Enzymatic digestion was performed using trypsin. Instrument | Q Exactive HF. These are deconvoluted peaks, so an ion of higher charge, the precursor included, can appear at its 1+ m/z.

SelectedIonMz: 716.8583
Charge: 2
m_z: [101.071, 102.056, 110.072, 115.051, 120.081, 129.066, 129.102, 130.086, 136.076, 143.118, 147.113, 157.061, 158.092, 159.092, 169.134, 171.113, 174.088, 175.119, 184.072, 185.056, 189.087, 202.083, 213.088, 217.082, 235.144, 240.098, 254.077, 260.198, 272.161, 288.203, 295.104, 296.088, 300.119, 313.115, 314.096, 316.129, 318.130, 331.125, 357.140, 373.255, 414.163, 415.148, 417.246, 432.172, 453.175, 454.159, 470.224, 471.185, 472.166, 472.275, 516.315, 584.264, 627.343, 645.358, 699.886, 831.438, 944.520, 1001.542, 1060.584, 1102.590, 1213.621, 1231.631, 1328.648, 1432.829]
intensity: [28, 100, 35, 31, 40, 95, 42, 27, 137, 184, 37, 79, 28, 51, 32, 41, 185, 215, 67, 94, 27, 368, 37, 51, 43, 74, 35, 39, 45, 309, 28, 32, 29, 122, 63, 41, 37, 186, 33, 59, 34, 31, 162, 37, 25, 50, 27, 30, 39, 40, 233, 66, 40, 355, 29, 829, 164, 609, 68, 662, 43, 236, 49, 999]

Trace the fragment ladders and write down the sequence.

Since the precursor at m/z 716.8583 has charge 2+, its neutral mass is 1431.702 Da.

Starting from water plus a proton (19.018), the y series reads from the C-terminus:
y1 175.119: +156.101 = R
y2 288.203: +113.084 = L/I
y3 417.246: +129.043 = E
y4 516.315: +99.069 = V
y5 645.358: +129.043 = E
y6 831.438: +186.080 = W
y7 944.520: +113.082 = L/I
y8 1001.542: +57.022 = G
y9 1102.590: +101.048 = T
y10 1231.631: +129.041 = E
Whole peptide (MH+) minus the last y ion: 201.08 = a mass that would fit N + S

b series read N-terminus first; origin at a proton (1.007):
b2 202.083: +201.076 = a mass that would fit N + S
b3 331.125: +129.042 = E
b4 432.172: +101.047 = T

These steps get as far as (201.076 Da)ETGLWEVELR, leaving the gaps open. L = Leu or Ile.

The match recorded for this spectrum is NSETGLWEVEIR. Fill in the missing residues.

NS accounts for the 201.076 gap (calc. 201.075).
Whole peptide: calculated 1431.699 Da, measured 1431.702.

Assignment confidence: 99%
Assigned peaks:
immonium E	102.056
internal-GL-CO	143.118
y1-NH3	158.092
immonium W	159.092
internal-GL	171.113
a2	174.088
y1	175.119
b2-H2O	184.072
b2-NH3	185.056
internal-SE-CO	189.087
b2	202.083
internal-SE	217.082
internal-TGL	272.161
y2	288.203
internal-SET-H2O	300.119
b3-H2O	313.115
b3-NH3	314.096
internal-WE	316.129
internal-SET	318.130
b3	331.125
b4-H2O	414.163
b4-NH3	415.148
y3	417.246
b4	432.172
b5-H2O	471.185
b5-NH3	472.166
y4	516.315
b6-H2O	584.264
y5-H2O	627.343
y5	645.358
y6	831.438
y7	944.520
y8	1001.542
y9	1102.590
y10-H2O	1213.621
y10	1231.631